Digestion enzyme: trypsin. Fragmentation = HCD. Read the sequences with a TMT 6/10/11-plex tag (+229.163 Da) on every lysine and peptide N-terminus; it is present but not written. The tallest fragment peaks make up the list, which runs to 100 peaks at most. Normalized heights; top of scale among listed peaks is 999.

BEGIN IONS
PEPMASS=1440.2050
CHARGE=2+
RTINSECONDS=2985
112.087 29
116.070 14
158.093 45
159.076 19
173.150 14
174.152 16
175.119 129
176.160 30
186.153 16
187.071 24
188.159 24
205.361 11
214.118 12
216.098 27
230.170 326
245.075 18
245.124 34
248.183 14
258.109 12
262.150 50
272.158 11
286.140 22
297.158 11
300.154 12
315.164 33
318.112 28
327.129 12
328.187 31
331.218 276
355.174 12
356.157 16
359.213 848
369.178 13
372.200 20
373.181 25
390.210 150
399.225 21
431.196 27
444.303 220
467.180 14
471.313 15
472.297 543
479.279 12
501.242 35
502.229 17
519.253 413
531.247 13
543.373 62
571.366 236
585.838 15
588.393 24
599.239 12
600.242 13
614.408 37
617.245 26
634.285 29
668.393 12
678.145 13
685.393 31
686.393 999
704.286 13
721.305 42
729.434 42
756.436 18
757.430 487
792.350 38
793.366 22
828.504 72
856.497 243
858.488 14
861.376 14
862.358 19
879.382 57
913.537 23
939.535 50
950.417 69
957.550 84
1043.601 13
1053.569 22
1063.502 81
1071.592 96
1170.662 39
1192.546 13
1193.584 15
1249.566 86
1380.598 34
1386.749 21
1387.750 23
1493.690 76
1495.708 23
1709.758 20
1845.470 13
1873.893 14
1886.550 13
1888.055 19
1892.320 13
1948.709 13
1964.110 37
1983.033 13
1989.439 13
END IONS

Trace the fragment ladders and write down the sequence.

The neutral mass is 2878.395 Da for the 2+ precursor at m/z 1440.2050.

We read the y series from the C-terminus, starting from water plus a proton (19.018):
y1 175.119: +156.101 = R
y2 262.150: +87.031 = S
y3 390.210: +128.060 = Q
y4 519.253: +129.043 = E
y5 634.285: +115.032 = D
y6 721.305: +87.020 = S
y7 792.350: +71.045 = A
y8 879.382: +87.032 = S
y9 950.417: +71.035 = A
y10 1063.502: +113.085 = L/I
y11 1192.546: +129.044 = E
y12 1249.566: +57.020 = G
y13 1380.598: +131.032 = M
y14 1493.690: +113.092 = L/I
y16 1709.758: +216.068 = tentatively D + T, or E + S, order unknown
Delta (MH+ - last y): 1169.64 = a gap (residues unknown)

Stepping through the b ions from the N-terminus, beginning from a proton (1.007):
b1 359.213: +358.206 = E with the terminal +229.16
b2 472.297: +113.084 = L/I
b3 571.366: +99.069 = V
b4 686.393: +115.027 = D
b5 757.430: +71.037 = A
b6 856.497: +99.067 = V
b7 957.550: +101.053 = T
b8 1071.592: +114.042 = N
b9 1170.662: +99.070 = V

Putting the steps together: ELVDAVTNV<gap 216.068>LMGELASASDEQSR. This is not a full sequence. Mass does not tell L from I, so L stands for either.

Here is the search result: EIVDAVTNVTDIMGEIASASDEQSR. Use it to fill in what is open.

TD weighs 216.075, for the gap of 216.068.
Total: 2878.407 Da calculated, 2878.395 Da from the precursor.

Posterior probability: 90%
Marked peaks: immonium R-NH3 at 112.087, y1-NH3 at 158.093, internal-AS at 159.076, y1 at 175.119, internal-DA at 187.071, internal-NV at 214.118, internal-TN at 216.098, intact tag at 230.170, internal-DE at 245.075, y2-NH3 at 245.124, internal-EQ at 258.109, y2 at 262.150, internal-VDA at 286.140, internal-VTN-H2O at 297.158, internal-GEI at 300.154, internal-VTN at 315.164, internal-MGE at 318.112, internal-IVD at 328.187, a1 at 331.218, b1 at 359.213, y3-H2O at 372.200, y3-NH3 at 373.181, y3 at 390.210, internal-IVDA at 399.225, internal-IMGE at 431.196, a2 at 444.303, b2 at 472.297, y4-H2O at 501.242, y4-NH3 at 502.229, y4 at 519.253, a3 at 543.373, b3 at 571.366, y5 at 634.285, b4 at 686.393, y6-NH3 at 704.286, y6 at 721.305, a5 at 729.434, b5 at 757.430, y7 at 792.350, a6 at 828.504, b6 at 856.497, y8-H2O at 861.376, y8-NH3 at 862.358, y8 at 879.382, b7-H2O at 939.535, y9 at 950.417, b7 at 957.550, a8 at 1043.601, b8-H2O at 1053.569, y10 at 1063.502, b8 at 1071.592, b9 at 1170.662, y11 at 1192.546, y12 at 1249.566, y13 at 1380.598, y14 at 1493.690, y16 at 1709.758, b17-H2O at 1983.033